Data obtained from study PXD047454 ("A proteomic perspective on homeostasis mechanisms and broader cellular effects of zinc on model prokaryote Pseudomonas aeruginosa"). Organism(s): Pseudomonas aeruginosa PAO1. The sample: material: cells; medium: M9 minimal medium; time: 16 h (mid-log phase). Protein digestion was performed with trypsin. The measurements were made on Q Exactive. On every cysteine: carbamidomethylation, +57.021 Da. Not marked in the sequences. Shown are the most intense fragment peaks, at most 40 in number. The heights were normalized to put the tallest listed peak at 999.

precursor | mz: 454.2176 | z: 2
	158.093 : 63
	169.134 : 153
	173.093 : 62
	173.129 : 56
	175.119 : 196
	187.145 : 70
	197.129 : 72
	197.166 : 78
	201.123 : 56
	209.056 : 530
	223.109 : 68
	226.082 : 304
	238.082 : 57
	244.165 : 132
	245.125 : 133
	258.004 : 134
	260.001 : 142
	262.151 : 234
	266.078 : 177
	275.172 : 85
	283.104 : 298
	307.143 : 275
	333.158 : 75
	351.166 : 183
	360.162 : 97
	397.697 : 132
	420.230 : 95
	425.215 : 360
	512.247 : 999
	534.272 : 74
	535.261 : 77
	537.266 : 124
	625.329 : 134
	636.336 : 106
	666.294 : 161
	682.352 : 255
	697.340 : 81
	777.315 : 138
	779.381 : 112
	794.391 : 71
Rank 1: [-17.0265]-QNGLSYSR (confidence 0.99)
Mods: cyclisation to pyroglutamate on the N-terminus; Chemical formula: C38H58N12O14; Calculated monoisotopic mass: 906.4195 Da; Share of listed intensity explained: 57%; Bonds covered: 6 of 7; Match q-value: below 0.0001; Taxon: Pseudomonas aeruginosa; Precursor neutral mass: 906.421 Da
Ions assigned: 175.119 y1, 262.151 y2, 425.215 y3, 512.247 y4, 625.329 y5, 682.352 y6, 226.082 b2, 283.104 b3, 158.093 y1-17, 245.125 y2-17, 209.056 b2-17, 266.078 b3-17, 173.129 int LS-28, 201.123 int LS